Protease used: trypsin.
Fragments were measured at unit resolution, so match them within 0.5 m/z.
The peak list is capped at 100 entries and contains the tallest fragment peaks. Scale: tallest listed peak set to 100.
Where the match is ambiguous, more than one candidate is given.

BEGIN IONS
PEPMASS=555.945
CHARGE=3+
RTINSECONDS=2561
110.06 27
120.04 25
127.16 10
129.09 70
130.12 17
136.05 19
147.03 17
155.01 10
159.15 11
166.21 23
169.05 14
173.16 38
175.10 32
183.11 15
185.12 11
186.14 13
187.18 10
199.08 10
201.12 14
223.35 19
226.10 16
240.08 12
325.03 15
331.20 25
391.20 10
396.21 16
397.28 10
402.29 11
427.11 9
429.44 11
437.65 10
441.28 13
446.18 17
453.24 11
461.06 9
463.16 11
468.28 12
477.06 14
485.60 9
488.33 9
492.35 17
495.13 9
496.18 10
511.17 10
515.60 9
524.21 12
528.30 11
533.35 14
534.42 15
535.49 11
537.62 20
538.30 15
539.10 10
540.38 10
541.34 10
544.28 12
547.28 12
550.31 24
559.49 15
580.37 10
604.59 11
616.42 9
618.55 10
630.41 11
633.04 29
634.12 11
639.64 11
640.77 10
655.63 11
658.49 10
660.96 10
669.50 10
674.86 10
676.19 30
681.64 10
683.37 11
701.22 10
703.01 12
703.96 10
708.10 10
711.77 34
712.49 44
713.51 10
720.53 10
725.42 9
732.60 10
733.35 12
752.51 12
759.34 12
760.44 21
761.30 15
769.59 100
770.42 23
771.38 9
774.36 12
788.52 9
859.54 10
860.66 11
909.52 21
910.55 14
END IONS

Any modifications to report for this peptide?
No, none to report.

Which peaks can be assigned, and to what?
120.04 imm(F)
175.10 y1
331.20 y2
402.29 b4
446.18 y3
559.49 y9++
633.04 y10++
683.37 y11++
711.77 y12++
769.59 y13++

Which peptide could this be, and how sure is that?
1. KDGTFLNLESDDRR (confidence 99%)

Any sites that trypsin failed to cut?
Missed sites: 2, after K1 and R13.

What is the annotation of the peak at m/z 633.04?
m/z 633.04 = y10++; the last 10 residues (FLNLESDDRR), charge 2+.